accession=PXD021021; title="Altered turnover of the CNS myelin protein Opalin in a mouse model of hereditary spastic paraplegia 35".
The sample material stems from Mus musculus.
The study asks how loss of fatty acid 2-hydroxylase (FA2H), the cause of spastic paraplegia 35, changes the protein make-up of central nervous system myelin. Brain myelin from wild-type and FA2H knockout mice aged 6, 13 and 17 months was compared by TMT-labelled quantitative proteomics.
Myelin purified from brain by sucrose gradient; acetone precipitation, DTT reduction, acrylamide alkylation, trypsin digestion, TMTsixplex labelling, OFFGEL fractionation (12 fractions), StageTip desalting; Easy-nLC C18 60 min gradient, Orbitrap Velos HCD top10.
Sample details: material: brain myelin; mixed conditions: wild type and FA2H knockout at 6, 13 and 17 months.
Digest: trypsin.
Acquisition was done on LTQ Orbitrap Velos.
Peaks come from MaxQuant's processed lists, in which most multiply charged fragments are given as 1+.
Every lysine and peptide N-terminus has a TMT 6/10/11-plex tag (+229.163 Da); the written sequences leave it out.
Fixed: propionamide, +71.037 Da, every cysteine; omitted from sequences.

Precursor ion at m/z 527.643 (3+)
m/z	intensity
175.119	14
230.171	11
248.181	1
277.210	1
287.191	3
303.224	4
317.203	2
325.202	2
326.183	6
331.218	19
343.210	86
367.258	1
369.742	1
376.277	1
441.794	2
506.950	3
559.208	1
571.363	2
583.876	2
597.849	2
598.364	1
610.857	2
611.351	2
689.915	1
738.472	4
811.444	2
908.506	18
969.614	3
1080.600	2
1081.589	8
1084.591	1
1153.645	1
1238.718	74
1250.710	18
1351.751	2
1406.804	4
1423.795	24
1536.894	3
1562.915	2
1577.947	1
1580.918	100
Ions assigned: 175.119: y1 +R, 343.210: y3 +PA, 1153.645: y9, 1250.710: y10 +P, 331.218: b1 +T, 441.794: b4++ +PPK, 969.614: b5 +S, 1238.718: b8 +PGD, 1406.804: b10 +PA, 326.183: y3-NH3, 610.857: b8-H2O++, 611.351: b8-NH3++, 303.224: a1, 1580.918: precursor, 230.171: tag ion
Match: TPPKSPGDPAR
Confidence in the match: very high
Modifications: only the fixed ones
Molecular formula: C64[13C]8H119N17[15N]2O20
Backbone bonds with an ion: 6 of 10
Measured neutral mass: 1579.907 Da
Residues whose order the peaks leave open: P3-K4, P6-D8, P9-A10